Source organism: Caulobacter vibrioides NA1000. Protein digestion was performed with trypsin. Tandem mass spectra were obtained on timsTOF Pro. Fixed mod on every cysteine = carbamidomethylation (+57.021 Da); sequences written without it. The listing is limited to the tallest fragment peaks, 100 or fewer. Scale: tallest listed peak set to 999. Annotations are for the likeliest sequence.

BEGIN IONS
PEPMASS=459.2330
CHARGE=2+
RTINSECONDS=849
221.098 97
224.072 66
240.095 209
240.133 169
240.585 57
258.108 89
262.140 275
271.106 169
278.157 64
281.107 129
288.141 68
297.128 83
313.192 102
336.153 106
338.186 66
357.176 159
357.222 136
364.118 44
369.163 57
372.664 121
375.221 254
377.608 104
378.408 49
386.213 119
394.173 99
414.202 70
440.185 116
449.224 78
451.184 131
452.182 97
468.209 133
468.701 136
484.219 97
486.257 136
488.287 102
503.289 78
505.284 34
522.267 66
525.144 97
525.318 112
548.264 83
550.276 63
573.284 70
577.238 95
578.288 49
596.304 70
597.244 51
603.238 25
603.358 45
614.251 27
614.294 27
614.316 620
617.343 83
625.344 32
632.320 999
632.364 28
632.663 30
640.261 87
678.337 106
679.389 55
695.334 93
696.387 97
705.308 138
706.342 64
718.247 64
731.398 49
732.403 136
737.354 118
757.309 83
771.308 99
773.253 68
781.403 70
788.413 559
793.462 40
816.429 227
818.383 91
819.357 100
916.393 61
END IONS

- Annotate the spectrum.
  262.140 y2 +DK; 375.221 y3 +I; 503.289 y4 +Q; 632.320 y5 +E; 731.398 y6 +V; 788.413 y7 +G; 486.257 y4-NH3; 614.316 y5-H2O; 357.176 int VEQ

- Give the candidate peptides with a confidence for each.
  EGVEQIDK - 99%